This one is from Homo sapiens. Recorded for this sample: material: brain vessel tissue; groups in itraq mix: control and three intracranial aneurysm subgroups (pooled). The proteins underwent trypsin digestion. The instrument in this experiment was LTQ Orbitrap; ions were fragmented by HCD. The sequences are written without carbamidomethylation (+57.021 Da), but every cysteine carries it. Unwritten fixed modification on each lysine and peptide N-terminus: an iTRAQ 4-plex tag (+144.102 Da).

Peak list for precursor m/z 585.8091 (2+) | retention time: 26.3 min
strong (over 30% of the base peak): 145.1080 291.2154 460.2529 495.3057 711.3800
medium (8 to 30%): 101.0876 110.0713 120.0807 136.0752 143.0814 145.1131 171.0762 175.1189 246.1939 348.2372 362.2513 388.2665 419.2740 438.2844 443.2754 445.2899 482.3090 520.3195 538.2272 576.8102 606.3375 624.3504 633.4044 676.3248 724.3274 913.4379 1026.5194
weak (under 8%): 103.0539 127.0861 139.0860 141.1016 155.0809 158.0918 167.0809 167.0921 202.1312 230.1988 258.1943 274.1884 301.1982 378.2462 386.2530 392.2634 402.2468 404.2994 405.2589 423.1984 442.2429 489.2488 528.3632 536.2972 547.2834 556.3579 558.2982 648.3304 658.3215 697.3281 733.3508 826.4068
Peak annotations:
291.2154 → y1
460.2529 → b3
495.3057 → y3
711.3800 → y5
145.1080 → cleaved tag
438.2844 → y2
913.4379 → y7
576.8102 → prec-H2O²⁺
676.3248 → b5
120.0807 → F immonium
624.3504 → y4
606.3375 → y4-H2O
442.2429 → b3-H2O
733.3508 → b6
230.1988 → a1
826.4068 → y6
274.1884 → y1-NH3
547.2834 → b4
648.3304 → a5
258.1943 → b1
658.3215 → b5-H2O
First choice: ISDSEGFK (prob. 0.90)
Elemental formula: C46[13C]6H83N11[15N]2O17
Mass error: -11.6 ppm
Matched intensity: 56%
Bond coverage: 7 of 7
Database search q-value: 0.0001
Neutral mass: 1169.604 Da